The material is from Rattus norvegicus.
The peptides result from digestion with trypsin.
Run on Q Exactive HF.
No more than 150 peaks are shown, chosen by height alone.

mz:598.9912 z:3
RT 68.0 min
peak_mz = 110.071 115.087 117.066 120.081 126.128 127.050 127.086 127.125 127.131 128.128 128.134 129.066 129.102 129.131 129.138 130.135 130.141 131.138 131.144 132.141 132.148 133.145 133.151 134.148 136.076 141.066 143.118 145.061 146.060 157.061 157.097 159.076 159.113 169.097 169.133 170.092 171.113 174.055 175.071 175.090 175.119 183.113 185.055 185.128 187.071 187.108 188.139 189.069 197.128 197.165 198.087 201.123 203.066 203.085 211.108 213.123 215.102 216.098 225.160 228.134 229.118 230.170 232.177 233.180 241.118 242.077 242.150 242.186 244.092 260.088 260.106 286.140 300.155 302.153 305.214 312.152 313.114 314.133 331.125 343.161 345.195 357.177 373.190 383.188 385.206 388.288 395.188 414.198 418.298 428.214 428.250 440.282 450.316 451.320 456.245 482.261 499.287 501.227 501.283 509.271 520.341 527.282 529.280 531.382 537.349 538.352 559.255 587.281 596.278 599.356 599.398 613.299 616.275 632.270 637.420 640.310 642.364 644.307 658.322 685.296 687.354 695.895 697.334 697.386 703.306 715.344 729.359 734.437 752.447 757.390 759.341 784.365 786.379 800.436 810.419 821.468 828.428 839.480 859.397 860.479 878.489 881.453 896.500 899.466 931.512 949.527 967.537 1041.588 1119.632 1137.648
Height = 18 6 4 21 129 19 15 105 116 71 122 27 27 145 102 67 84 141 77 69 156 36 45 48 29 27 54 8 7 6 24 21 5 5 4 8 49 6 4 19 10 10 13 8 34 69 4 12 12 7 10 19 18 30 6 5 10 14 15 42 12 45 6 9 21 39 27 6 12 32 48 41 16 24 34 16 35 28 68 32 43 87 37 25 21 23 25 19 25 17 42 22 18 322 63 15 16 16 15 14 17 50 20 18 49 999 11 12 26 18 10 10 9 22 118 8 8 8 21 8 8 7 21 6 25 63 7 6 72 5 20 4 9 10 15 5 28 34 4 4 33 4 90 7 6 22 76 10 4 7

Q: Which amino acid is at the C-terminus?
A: Lysine, written K.

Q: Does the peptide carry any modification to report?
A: The answer is yes: a TMTpro tag on K16.

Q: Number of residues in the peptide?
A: Length: 16 residues.

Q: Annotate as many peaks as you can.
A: 117.07 int. GS-CO, 126.13 tag reporter, 127.05 int. GS-H2O, 127.13 tag reporter, 127.13 tag reporter, 128.13 tag reporter, 128.13 tag reporter, 129.07 int. AG, 129.10 int. GV-CO, 129.13 tag reporter, 129.14 tag reporter, 130.14 tag reporter, 130.14 tag reporter, 131.14 tag reporter, 131.14 tag reporter, 132.14 tag reporter, 132.15 tag reporter, 133.15 tag reporter, 133.15 tag reporter, 134.15 tag reporter, 143.12 int. IG-CO, 145.06 int. GS, 157.10 int. GV, 159.08 a2, 159.11 int. VS-CO, 169.10 int. VS-H2O, 171.11 int. IG, 175.07 int. SD-CO, 175.09 int. AM-CO, 185.06 int. SD-H2O, 185.13 int. IA, 187.07 b2, 187.11 int. VS, 189.07 int. MG, 198.09 int. AGS-H2O, 201.12 int. DI-CO, 203.07 int. SD, 203.09 int. AM, 215.10 int. DV, 216.10 int. AGS, 228.13 int. GVA, 229.12 int. DI, 242.08 int. GSD-H2O, 242.15 int. GIA, 260.09 int. GSD, 260.11 int. AMG, 286.14 int. DIG, 300.16 b3, 302.15 int. VAM, 305.21 tag ion, 331.13 int. AGSD, 357.18 b4, 373.19 int. AMGI, 385.21 int. DIGV, 428.25 a5, 451.32 y1, 456.25 b5, 499.29 a6, 509.27 b6-H2O, 520.34 y2-H2O, 527.28 b6, 538.35 y2, 637.42 y3, 640.31 b7-H2O, 658.32 b7, 697.33 b8-H2O, 715.34 b8, 734.44 y4-H2O, 752.45 y4, 800.44 a9, 810.42 b9-H2O, 821.47 y5-H2O, 828.43 b9, 839.48 y5, 878.49 y6-H2O, 881.45 b10-H2O, 896.50 y6, 899.47 b10, 949.53 y7-H2O, 967.54 y7, 1119.63 y9-H2O, 1137.65 y9

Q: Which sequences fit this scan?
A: ADIGVAMGIAGSDVSK[+304.2071]
Posterior probability: 0.99

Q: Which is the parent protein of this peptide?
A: Sodium/potassium-transporting ATPase subunit alpha-3 (Atp1a3, P06687), residues 718 to 733.

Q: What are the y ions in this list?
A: y1, y2, y3, y4, y5, y6, y7 and y9.

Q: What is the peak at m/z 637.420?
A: The annotation at m/z 637.420 is y3, which stands for the last 3 residues (VSK), charge 1+.